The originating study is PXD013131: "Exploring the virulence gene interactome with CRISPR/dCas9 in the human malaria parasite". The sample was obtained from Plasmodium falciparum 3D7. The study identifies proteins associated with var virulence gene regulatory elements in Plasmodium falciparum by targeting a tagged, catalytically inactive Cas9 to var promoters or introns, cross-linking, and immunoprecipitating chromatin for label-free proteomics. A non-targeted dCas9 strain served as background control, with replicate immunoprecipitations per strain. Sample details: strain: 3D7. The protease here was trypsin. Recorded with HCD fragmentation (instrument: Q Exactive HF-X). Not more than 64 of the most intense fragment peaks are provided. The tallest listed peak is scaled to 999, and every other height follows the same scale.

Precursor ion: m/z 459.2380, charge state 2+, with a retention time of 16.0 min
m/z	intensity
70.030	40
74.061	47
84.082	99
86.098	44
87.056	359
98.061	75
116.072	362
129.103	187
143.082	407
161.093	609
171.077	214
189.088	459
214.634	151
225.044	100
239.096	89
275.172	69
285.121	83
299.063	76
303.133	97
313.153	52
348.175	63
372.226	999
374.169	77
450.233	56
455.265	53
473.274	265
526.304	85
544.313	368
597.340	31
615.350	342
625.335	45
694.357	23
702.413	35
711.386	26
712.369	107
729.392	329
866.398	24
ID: STNAATPGAK [high, 99%]
Elemental formula: C37H64N12O15 | Theoretical neutral mass: 916.4614 Da | Intensity explained: 82% | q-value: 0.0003 | From protein: Knob-associated histidine-rich protein (PF3D7_0202000, Q9TY99) | Species: Plasmodium falciparum
Annotated peaks: Imm-T (74.06); Imm-K-NH3 (84.08); Imm-N (87.06); y1-H2O (129.10); int(AA) (143.08); a2 (161.09); b2-H2O (171.08); b2 (189.09); y3 (275.17); b3-H2O (285.12); b3 (303.13); y4 (372.23); b4 (374.17); precursor-H2O++ (450.23); y5-H2O (455.27); y5 (473.27); y6-H2O (526.30); y6 (544.31); y7-H2O (597.34); y7 (615.35); y8-H2O (711.39); y8-NH3 (712.37); y8 (729.39)